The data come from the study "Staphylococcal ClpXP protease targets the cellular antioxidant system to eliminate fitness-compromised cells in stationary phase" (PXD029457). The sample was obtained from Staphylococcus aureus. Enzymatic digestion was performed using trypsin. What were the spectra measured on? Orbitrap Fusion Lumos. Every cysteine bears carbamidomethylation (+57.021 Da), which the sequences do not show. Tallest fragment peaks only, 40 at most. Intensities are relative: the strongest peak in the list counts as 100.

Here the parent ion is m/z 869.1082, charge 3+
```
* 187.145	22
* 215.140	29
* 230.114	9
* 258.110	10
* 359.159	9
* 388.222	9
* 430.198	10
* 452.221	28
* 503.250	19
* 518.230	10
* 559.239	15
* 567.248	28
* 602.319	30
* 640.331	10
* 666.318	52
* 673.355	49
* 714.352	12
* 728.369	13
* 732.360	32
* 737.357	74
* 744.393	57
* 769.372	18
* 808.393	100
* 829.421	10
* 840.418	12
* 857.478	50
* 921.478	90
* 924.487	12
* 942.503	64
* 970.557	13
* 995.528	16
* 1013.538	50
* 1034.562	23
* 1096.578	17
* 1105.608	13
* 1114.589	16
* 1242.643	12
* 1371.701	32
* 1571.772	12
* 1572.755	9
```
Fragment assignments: 452.221 is y4; 567.248 is y5 +D; 666.318 is y6 +V; 737.357 is y7 +A; 808.393 is y8 +A; 921.478 is y9 +L; 1034.562 is y10 +I; 1105.608 is y11 +A; 215.140 is b2 +TL; 732.360 is b6; 829.421 is b7 +P; 942.503 is b8 +I; 1013.538 is b9 +A; 1114.589 is b10 +T; 1242.643 is b11 +Q; 1371.701 is b12 +E; 1571.772 is b14 +EA; 388.222 is y4-CH4SO; 503.250 is y5-CH4SO; 602.319 is y6-CH4SO; 673.355 is y7-CH4SO; 744.393 is y8-CH4SO; 857.478 is y9-CH4SO; 714.352 is b6-H2O; 924.487 is b8-H2O; 995.528 is b9-H2O; 1096.578 is b10-H2O; 187.145 is a2; 230.114 is int TQ; 258.110 is int QE; 359.159 is int TQE; 430.198 is int ATQE; 518.230 is int LGW(+31.99)E; 640.331 is int PIATQE
Peptide call: TLLGW(+31.99)EPIATQEEAILAAVDSM(+15.99)AK (prob. 0.85)
Mods: dioxidation on W5 and oxidation on M22
Molecular formula: C114H185N27O40S
Monoisotopic mass: 2604.2993 Da
Precursor mass error: +1.3 ppm
Matched intensity: 93%
Cleavages seen: 16 of 23
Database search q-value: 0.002
Measured neutral mass: 2604.303 Da
Residues whose order the peaks leave open: T1-L2, L3-E6, S21-K24